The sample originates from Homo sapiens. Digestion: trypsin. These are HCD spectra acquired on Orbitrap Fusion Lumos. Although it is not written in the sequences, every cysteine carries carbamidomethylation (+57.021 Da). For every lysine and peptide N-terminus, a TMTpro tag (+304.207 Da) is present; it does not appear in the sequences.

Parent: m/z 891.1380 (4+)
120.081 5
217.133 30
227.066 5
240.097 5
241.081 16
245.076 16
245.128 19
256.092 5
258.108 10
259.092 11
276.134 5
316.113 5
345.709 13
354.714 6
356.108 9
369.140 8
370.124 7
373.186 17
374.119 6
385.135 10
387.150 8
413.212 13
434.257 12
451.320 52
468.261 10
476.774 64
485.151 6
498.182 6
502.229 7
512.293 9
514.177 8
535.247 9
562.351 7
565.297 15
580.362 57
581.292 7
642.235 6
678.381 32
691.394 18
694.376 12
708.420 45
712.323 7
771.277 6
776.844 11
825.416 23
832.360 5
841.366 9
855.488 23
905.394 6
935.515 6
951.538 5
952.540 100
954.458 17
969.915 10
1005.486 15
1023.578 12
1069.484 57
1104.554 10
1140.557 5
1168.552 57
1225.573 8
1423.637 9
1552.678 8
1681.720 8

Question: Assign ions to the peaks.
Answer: 451.320 y1, 580.362 y2, 708.420 y3, 354.714 y3++, 855.488 y4, 952.540 y5, 476.774 y5++, 1023.578 y6, 512.293 y6++, 434.257 b1, 565.297 b2, 678.381 b3, 825.416 b4, 954.458 b5, 1069.484 b6, 1168.552 b7, 1225.573 b8, 562.351 y2-H2O, 691.394 y3-NH3, 345.709 y3-H2O++, 935.515 y5-NH3, 468.261 y5-NH3++, 1005.486 b6-CH4SO, 1104.554 b7-CH4SO, 1423.637 b10-H3PO4, 1552.678 b11-H3PO4, 1681.720 b12-H3PO4, 1140.557 a7, 217.133 PF-CO internal, 227.066 ED-H2O internal, 240.097 EQ-H2O internal, 241.081 EE-H2O internal, 245.076 ED internal, 245.128 PF internal, 258.108 EQ internal, 259.092 EE internal, 276.134 FQ internal, 316.113 DEA internal, 356.108 EED-H2O internal, 369.140 EEQ-H2O internal, 373.186 PFQ internal, 374.119 EED internal, 387.150 EEQ internal, 502.229 PFQE internal, 120.081 Imm-F

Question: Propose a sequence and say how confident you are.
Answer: EMLM[Oxidation]EDVGS[Phospho]EEEQEEEDEAPFQEK
Estimated confidence: 0.90
Next best: EM[Oxidation]LMEDVGS[Phospho]EEEQEEEDEAPFQEK [0.10]
The peaks do not settle the modification site.

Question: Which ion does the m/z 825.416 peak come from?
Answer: The signal at m/z 825.416 corresponds to b4, namely the first 4 residues (EMLM), charge 1+.

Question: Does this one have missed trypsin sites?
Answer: No missed cleavages.